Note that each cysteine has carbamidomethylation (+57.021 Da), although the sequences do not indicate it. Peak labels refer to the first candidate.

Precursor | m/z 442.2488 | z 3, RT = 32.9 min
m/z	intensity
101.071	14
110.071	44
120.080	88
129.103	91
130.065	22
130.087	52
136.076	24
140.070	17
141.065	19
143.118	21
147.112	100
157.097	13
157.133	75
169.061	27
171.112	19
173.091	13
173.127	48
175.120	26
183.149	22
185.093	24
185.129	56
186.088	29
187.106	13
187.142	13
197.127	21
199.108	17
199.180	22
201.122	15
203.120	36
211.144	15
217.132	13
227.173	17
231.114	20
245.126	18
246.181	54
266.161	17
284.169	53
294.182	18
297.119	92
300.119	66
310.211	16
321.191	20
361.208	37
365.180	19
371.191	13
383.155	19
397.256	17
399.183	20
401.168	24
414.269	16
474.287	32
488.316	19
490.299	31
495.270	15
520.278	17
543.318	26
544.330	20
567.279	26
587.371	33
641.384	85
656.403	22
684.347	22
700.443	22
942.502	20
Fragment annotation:
mz,ion
147.112,y1 +K
284.169,y2 +H
397.256,y3 +I
544.330,y4 +F
641.384,y5 +P
321.191,y5^2
942.502,y8 +SDV
520.278,y9^2 +P
185.129,b2 +LA
684.347,b7
129.103,y1-H2O
130.087,y1-NH3
266.161,y2-H2O
567.279,b6-H2O
157.133,a2
300.119,int. PSD
399.183,int. PSDV
401.168,int. TPSD
495.270,int. PFIH
110.071,Imm-H
120.080,Imm-F
Peptide matches: {"LATPSDVPFIHK": "almost certain"}
Mods: none | Calculated mass: 1323.7187 Da | Bonds covered: 8 of 11 | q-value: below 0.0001 | Measured neutral mass: 1323.725 Da | Residues the ladder does not order: L1-A2, S5-V7

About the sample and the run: The biological source of the sample is Arabidopsis thaliana. Experimental condition: strain: Col-0; material: seedling nuclei; time: 15-day-old seedlings; medium: MS medium with 1% sucrose; extract: nuclear protein extract. Protein cleavage by trypsin. Which instrument? Q Exactive Plus.